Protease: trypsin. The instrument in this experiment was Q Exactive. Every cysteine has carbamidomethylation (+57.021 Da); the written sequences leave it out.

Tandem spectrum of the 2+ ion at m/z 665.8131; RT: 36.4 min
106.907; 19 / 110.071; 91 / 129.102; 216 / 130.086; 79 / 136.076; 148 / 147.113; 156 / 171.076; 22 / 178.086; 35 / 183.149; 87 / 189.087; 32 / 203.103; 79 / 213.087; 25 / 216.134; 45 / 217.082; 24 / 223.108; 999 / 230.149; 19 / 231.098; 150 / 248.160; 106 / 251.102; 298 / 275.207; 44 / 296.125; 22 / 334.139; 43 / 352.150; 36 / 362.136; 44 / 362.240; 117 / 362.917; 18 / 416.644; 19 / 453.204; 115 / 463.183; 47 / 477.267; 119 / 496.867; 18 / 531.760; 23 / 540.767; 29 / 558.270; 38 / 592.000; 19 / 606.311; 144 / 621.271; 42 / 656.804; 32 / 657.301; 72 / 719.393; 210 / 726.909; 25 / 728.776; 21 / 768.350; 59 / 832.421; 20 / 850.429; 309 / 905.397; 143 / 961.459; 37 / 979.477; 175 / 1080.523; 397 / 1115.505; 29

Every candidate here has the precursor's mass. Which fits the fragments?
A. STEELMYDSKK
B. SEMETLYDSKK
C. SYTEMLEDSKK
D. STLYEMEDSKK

C (SYTEMLEDSKK).

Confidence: 0.99
Peak identities: {"129.102": "y1-H2O", "130.086": "y1-NH3", "136.076": "immonium Y", "147.113": "y1", "203.103": "int. TE-CO", "213.087": "int. TE-H2O", "216.134": "int. SK", "223.108": "a2", "231.098": "int. TE", "251.102": "b2", "275.207": "y2", "334.139": "b3-H2O", "352.150": "b3", "362.136": "int. TEM", "362.240": "y3", "463.183": "b4-H2O", "477.267": "y4", "531.760": "y9-H2O++", "540.767": "y9++", "606.311": "y5", "656.804": "precursor-H2O++", "657.301": "precursor-NH3++", "719.393": "y6", "832.421": "y7-H2O", "850.429": "y7", "961.459": "y8-H2O", "979.477": "y8", "1080.523": "y9"}